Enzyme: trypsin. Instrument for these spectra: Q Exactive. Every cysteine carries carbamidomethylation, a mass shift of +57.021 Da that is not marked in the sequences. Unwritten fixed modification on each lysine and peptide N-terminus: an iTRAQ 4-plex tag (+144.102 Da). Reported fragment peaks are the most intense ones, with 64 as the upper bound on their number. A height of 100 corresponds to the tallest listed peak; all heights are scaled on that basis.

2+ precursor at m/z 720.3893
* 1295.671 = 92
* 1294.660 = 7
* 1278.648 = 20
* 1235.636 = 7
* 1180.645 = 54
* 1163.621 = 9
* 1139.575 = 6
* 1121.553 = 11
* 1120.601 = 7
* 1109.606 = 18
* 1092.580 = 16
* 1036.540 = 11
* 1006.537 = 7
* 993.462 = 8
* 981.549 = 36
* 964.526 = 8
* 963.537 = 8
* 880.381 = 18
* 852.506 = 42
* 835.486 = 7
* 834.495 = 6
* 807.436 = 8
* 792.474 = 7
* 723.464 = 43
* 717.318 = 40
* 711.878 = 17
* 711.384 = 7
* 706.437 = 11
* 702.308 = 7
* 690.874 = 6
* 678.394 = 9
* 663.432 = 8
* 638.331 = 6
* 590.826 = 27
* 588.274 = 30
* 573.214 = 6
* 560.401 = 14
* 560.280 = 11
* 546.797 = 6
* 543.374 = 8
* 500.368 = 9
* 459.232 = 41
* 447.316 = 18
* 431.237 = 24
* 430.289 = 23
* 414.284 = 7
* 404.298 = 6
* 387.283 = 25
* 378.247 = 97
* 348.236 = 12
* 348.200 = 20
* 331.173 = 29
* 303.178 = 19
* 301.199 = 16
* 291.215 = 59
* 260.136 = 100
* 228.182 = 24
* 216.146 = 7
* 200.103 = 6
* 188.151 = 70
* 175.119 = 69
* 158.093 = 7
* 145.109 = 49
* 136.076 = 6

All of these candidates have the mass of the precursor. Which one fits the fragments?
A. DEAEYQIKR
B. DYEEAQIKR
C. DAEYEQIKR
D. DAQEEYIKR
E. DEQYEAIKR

It's D: DAQEEYIKR. Looking at matched b and y ions, we get 8 for A, 8 for B, 10 for C, 16 for D and 8 for E.

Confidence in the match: 0.99
Peak identities: 175.119 -> y1, 447.316 -> y2, 560.401 -> y3, 723.464 -> y4, 852.506 -> y5, 981.549 -> y6, 1109.606 -> y7, 1180.645 -> y8, 590.826 -> y8++, 260.136 -> b1, 331.173 -> b2, 459.232 -> b3, 588.274 -> b4, 717.318 -> b5, 880.381 -> b6, 993.462 -> b7, 158.093 -> y1-NH3, 430.289 -> y2-NH3, 543.374 -> y3-NH3, 706.437 -> y4-NH3, 834.495 -> y5-H2O, 835.486 -> y5-NH3, 963.537 -> y6-H2O, 964.526 -> y6-NH3, 1092.580 -> y7-NH3, 546.797 -> y7-NH3++, 1163.621 -> y8-NH3, 303.178 -> a2, 431.237 -> a3, 560.280 -> a4, 711.384 -> p-H2O++, 711.878 -> p-NH3++, 200.103 -> internal AQ, 678.394 -> internal EYIK, 136.076 -> immonium Y, 145.109 -> intact tag